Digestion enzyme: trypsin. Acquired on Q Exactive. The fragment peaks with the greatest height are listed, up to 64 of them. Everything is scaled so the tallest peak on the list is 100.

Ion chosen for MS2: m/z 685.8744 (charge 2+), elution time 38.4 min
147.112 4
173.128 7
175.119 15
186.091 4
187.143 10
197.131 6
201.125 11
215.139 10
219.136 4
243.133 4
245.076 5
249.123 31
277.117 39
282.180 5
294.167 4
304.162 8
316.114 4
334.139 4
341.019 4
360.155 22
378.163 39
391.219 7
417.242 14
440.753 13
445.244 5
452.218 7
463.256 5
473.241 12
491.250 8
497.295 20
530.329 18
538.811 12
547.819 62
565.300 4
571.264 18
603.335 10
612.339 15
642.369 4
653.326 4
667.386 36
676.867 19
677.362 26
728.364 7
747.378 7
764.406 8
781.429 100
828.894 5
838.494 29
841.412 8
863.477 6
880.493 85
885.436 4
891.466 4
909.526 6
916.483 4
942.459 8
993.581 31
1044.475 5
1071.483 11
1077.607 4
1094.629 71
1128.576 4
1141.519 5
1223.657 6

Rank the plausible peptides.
{"FETLVNHLIER": "99%"}

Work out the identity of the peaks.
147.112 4 n/a
173.128 7 n/a
175.119 15 y(1)
186.091 4 n/a
187.143 10 internal TL-CO
197.131 6 n/a
201.125 11 n/a
215.139 10 internal TL
219.136 4 n/a
243.133 4 internal IE
245.076 5 n/a
249.123 31 a(2)
277.117 39 b(2)
282.180 5 n/a
294.167 4 n/a
304.162 8 y(2)
316.114 4 n/a
334.139 4 n/a
341.019 4 n/a
360.155 22 b(3)-H2O
378.163 39 b(3)
391.219 7 y(6)++
417.242 14 y(3)
440.753 13 y(7)++
445.244 5 n/a
452.218 7 n/a
463.256 5 a(4)
473.241 12 b(4)-H2O
491.250 8 b(4)
497.295 20 y(8)++
530.329 18 y(4)
538.811 12 y(9)-H2O++
547.819 62 y(9)++
565.300 4 n/a
571.264 18 n/a
603.335 10 y(10)-H2O++
612.339 15 y(10)++
642.369 4 n/a
653.326 4 n/a
667.386 36 y(5)
676.867 19 precursor-H2O++
677.362 26 precursor-NH3++
728.364 7 n/a
747.378 7 n/a
764.406 8 y(6)-NH3
781.429 100 y(6)
828.894 5 n/a
838.494 29 n/a
841.412 8 b(7)
863.477 6 y(7)-NH3
880.493 85 y(7)
885.436 4 n/a
891.466 4 n/a
909.526 6 n/a
916.483 4 n/a
942.459 8 n/a
993.581 31 y(8)
1044.475 5 n/a
1071.483 11 n/a
1077.607 4 y(9)-NH3
1094.629 71 y(9)
1128.576 4 n/a
1141.519 5 n/a
1223.657 6 n/a

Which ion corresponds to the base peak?
Ion: y(6). m/z: 781.429. Corresponds to the last 6 residues (NHLIER), charge 1+.

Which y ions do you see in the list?
y1, y2, y3, y4, y5, y6, y7, y8, y9 and y10.